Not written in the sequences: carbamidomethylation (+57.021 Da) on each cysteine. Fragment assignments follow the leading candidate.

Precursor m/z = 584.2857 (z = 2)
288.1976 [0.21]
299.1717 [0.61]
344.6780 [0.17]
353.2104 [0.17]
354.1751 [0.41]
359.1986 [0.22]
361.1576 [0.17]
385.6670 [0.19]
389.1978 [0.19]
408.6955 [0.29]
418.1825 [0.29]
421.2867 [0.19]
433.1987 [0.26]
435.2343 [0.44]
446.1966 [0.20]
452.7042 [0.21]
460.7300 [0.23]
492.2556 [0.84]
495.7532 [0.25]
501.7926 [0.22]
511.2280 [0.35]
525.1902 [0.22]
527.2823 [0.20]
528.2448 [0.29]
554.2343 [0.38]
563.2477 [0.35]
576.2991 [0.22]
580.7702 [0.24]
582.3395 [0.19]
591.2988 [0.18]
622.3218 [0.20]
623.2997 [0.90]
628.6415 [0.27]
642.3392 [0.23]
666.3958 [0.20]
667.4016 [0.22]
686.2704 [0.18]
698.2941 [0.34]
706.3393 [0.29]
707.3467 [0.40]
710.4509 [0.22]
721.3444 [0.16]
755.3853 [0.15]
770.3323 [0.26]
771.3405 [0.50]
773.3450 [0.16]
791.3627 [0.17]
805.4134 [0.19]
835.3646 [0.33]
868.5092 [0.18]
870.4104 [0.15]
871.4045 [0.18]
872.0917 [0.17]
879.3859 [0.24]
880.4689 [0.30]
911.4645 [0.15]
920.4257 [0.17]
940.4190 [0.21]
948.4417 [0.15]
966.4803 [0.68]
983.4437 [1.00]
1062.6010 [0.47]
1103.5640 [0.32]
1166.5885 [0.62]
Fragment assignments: 435.2343 = y3 +PYR, 492.2556 = y4 +G, 623.2997 = y5 +M, 770.3323 = y6 +M(ox), 385.6670 = y6++, 983.4437 = y8 +NV, 299.1717 = b3 +LAN, 528.2448 = b5-NH3
Peptide matches:
  LANVM(ox)MGPYR	99%
Share of listed intensity explained: 24%
Bonds covered: 6 of 9
From protein: Vinculin (VCL, P18206)
Residues the ladder does not order: L1-A2, P8-R10

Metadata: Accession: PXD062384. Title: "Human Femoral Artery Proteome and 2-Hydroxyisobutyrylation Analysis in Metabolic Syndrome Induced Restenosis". Species sampled: Homo sapiens. The enzyme used for digestion was trypsin. The instrument in this experiment was timsTOF Pro. Fragment peaks have been charge-reduced to 1+ wherever their charge could be determined.